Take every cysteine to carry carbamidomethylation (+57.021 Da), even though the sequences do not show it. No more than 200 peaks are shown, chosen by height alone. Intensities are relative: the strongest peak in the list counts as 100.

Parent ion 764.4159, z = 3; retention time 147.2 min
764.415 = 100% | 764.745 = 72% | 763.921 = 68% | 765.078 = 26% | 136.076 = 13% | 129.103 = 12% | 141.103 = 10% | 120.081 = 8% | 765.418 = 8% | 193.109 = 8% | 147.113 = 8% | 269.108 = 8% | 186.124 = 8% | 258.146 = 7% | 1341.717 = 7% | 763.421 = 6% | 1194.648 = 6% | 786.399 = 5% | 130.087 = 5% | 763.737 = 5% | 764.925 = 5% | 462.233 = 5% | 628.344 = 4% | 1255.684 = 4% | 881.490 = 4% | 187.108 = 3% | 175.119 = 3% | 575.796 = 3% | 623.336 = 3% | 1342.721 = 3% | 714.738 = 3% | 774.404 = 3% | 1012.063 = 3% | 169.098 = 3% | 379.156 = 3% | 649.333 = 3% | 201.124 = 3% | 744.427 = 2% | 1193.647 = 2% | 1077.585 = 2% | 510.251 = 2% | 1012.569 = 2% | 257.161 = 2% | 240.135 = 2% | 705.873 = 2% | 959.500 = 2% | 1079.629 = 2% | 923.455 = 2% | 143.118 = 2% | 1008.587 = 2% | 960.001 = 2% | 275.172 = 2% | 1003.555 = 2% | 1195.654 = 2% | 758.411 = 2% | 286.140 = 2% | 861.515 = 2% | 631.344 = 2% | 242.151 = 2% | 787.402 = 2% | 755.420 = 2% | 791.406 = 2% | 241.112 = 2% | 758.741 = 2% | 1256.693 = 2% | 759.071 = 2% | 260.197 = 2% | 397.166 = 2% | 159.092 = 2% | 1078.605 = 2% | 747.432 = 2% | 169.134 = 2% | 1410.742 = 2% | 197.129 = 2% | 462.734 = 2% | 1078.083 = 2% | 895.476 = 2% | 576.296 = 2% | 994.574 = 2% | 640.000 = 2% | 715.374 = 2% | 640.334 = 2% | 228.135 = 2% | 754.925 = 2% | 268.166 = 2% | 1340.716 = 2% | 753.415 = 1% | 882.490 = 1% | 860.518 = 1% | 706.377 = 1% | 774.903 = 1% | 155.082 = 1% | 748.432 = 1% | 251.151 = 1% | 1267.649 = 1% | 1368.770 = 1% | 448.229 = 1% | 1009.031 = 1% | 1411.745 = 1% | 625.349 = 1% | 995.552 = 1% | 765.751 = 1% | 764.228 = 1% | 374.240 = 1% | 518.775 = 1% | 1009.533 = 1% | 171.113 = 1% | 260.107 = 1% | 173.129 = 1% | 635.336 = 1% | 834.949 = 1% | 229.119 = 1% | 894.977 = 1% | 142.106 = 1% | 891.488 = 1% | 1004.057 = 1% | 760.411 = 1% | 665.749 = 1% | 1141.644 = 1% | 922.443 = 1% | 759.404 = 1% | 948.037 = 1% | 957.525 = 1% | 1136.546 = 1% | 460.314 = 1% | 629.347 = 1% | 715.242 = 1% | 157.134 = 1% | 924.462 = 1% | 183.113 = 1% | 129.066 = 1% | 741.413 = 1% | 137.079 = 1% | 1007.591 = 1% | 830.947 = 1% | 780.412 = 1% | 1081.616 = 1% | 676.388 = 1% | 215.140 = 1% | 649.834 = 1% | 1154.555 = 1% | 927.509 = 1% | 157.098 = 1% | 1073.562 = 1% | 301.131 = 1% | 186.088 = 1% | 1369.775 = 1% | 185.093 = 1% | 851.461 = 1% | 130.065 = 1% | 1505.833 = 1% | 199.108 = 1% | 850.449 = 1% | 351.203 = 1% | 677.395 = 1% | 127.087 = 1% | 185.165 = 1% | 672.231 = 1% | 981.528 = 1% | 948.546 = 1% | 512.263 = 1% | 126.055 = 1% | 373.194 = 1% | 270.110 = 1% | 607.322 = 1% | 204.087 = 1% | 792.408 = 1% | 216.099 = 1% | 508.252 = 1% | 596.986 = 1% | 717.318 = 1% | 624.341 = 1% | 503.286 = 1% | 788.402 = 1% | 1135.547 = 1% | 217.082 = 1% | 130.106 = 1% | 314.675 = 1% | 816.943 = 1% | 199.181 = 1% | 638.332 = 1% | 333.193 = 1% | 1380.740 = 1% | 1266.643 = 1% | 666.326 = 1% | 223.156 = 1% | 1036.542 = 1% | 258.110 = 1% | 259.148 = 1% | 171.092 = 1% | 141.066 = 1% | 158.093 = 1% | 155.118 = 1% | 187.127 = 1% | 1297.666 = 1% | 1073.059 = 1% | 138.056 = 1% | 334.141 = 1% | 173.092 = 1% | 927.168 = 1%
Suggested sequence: HMQLIYHINFLHLQEVQK
Estimated probability: 0.99
PTMs: none | Elemental formula: C106H163N29O26S | Theoretical neutral mass: 2290.2045 Da | Precursor mass error: +9.3 ppm | Explained intensity: 62% | Backbone bonds with an ion: 17 of 17 | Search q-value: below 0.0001 | Source protein: Alpha-1,4 glucan phosphorylase (100144545, B2CMB5) | Measured neutral mass: 2290.226 Da
Peak assignments:
y1 147.113
y2 275.172
y3 374.240
y4 503.286
y5 631.344
y6 744.427
y7 881.490
y8 994.574
y9 1141.644
y10 1255.684
y10²⁺ 628.344
y11 1368.770
y12 1505.833
y12²⁺ 753.415
y13²⁺ 834.949
y14²⁺ 891.488
y15²⁺ 948.037
y16²⁺ 1012.063
y17²⁺ 1077.585
b2 269.108
b3 397.166
b4 510.251
b5 623.336
b6 786.399
b7 923.455
b7²⁺ 462.233
b8 1036.542
b8²⁺ 518.775
b9²⁺ 575.796
b10 1297.666
b10²⁺ 649.333
b11 1410.742
b11²⁺ 705.873
b12²⁺ 774.404
b13²⁺ 830.947
b14²⁺ 894.977
b15²⁺ 959.500
b16²⁺ 1009.031
b17²⁺ 1073.059
y1-H2O 129.103
y1-NH3 130.087
y2-H2O 257.161
y2-NH3 258.146
y16-NH3²⁺ 1003.555
b3-H2O 379.156
a2 241.112
precursor-H2O³⁺ 758.411
precursor³⁺ 764.415
int EV-CO 201.124
int HI-CO 223.156
int IN 228.135
int EV 229.119
int QL 242.151
int HI 251.151
int QE 258.110
int MQ 260.107
int YH 301.131
int MQL 373.194
int HLQE 508.252
int HINF 512.263
imm(F) 120.081
imm(Y) 136.076
y1-H2O iso1 130.106
imm(Y) iso1 137.079
y2-NH3 iso1 259.148
b2 iso1 270.110
b7²⁺ iso1 462.734
b9²⁺ iso1 576.296
b5 iso1 624.341
b10²⁺ iso1 649.834
b11²⁺ iso1 706.377
precursor-H2O³⁺ iso1 758.741
precursor-H2O³⁺ iso2 759.071
precursor-H2O³⁺ iso3 759.404
precursor³⁺ iso1 764.745
precursor³⁺ iso2 765.078
precursor³⁺ iso3 765.418
b12²⁺ iso1 774.903
b6 iso1 787.402
b6 iso2 788.402
y7 iso1 882.490
b14²⁺ iso1 895.476
b7 iso1 924.462
y15²⁺ iso1 948.546
b15²⁺ iso1 960.001
y16-NH3²⁺ iso1 1004.057
b16²⁺ iso1 1009.533
y16²⁺ iso1 1012.569
b17²⁺ iso1 1073.562
y17²⁺ iso1 1078.083
y10 iso1 1256.693
y11 iso1 1369.775
b11 iso1 1411.745

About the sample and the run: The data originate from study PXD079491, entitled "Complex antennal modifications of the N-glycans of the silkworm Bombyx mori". Biological source: Bombyx mori. The sample: extract: HILIC glycopeptide enrichment, trypsin in-solution digest. The sample was digested using trypsin. Spectra from Q Exactive HF, fragmentation method HCD.